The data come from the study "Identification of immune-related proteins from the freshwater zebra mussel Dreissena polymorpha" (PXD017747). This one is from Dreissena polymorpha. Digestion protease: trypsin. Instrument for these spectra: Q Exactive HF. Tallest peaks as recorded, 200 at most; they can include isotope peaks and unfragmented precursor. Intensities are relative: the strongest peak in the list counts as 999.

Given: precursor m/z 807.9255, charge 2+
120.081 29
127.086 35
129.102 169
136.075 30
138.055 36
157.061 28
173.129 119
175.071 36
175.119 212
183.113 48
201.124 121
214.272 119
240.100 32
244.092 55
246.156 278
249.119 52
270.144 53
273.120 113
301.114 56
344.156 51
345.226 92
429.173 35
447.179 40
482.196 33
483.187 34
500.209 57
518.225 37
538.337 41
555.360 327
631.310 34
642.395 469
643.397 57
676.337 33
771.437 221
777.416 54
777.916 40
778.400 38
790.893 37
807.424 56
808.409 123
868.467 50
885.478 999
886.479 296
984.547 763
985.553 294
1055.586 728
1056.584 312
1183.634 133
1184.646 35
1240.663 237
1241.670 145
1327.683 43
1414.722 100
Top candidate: ISSSGQAVNESPLVAR
Match confidence: 0.99
Runners-up: none in contention
Modifications: none; Theoretical neutral mass: 1613.8373 Da; Mass error: -0.5 ppm; Explained intensity: 84%; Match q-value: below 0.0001; Source protein: HP domain-containing protein (DPMN_182050, A0A9D4DGE7); Residues: 176-191; Protein's organism: Dreissena polymorpha; Measured neutral mass: 1613.836 Da
Identified fragments: 885.48 [y(8)]; 984.55 [y(9)]; 1055.59 [y(10)]; 642.40 [y(6)]; 555.36 [y(5)]; 1056.58 [y(10) 13C]; 886.48 [y(8) 13C]; 985.55 [y(9) 13C]; 246.16 [y(2)]; 1240.66 [y(12)]; 771.44 [y(7)]; 175.12 [y(1)]; 1241.67 [y(12) 13C]; 1183.63 [y(11)]; 201.12 [b(2)]; 173.13 [a(2)]; 273.12 [internal SGQ]; 1414.72 [y(14)]; 345.23 [y(3)]; 643.40 [y(6) 13C]; 244.09 [internal NE]; 270.14 [b(3)-H2O]; 344.16 [internal SGQA]; 183.11 [b(2)-H2O]; 1327.68 [y(13)]; 538.34 [y(5)-NH3]; 175.07 [internal SS]; 1184.65 [y(11) 13C]; 631.31 [b(7)]; 157.06 [internal SS-H2O]